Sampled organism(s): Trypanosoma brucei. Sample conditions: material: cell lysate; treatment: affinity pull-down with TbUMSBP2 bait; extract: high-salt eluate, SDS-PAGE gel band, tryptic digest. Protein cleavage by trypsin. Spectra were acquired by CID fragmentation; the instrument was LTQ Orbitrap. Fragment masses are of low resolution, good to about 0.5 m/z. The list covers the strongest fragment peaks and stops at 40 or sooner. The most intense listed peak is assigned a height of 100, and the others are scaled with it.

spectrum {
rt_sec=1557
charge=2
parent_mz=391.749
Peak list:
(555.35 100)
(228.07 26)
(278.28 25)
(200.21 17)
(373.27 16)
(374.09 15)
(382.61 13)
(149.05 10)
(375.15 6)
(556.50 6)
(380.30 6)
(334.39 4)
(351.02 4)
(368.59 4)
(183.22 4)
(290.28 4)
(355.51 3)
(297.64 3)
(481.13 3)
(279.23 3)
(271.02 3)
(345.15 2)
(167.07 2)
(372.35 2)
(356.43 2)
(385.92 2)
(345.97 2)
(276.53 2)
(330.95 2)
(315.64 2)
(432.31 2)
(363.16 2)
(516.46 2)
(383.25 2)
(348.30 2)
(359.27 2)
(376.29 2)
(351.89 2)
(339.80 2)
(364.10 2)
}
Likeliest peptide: NLPVALR (prob. 75%)
Marked peaks: a2 = 200.21; b2 = 228.07; y5²⁺ = 278.28; y3 = 359.27; precursor-H2O²⁺ = 382.61; y5 = 555.35; y5 13C = 556.50